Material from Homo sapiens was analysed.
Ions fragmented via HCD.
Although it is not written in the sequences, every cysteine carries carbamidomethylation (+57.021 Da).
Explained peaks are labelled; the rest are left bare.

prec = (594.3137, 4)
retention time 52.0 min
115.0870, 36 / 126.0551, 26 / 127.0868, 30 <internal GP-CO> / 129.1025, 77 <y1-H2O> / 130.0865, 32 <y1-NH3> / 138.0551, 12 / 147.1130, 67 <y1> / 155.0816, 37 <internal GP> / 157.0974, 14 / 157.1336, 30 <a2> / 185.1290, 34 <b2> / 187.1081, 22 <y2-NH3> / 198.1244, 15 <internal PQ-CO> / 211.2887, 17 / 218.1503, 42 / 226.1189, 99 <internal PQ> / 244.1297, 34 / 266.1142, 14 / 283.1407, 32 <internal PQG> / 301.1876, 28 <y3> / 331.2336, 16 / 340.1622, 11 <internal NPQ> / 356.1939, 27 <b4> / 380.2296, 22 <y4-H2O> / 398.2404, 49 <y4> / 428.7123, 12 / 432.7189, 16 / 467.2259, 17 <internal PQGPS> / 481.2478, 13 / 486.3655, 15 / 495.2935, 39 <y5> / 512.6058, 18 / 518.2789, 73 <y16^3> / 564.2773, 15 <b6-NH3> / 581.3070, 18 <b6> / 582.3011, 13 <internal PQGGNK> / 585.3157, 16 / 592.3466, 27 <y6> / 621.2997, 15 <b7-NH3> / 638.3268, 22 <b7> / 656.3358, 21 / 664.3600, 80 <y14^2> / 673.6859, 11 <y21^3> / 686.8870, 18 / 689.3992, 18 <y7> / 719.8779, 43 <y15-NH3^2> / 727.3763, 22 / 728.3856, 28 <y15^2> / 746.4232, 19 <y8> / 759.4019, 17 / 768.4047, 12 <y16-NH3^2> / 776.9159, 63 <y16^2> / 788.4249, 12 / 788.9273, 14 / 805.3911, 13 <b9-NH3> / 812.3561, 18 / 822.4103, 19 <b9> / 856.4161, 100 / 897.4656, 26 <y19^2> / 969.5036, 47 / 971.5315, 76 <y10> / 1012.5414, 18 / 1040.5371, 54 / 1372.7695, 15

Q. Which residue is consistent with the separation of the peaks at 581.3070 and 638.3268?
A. The interval measures 57.0198 and matches glycine (G), residue mass 57.0215.

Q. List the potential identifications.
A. IAGNPQGPSPQGGNKPQGPPPPPGK
Estimated confidence: 99%

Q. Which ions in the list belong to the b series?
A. b2, b4, b6, b7 and b9.

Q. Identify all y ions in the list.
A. y1, y3, y4, y5, y6, y7, y8, y10, y14, y15, y16, y19 and y21.

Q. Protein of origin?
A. Basic salivary proline-rich protein 1 (PRB1, P04280), residues 32 to 56.

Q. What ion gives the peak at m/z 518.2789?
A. The m/z 518.2789 peak is y16^3, meaning the last 16 residues (PQGGNKPQGPPPPPGK), charge 3+.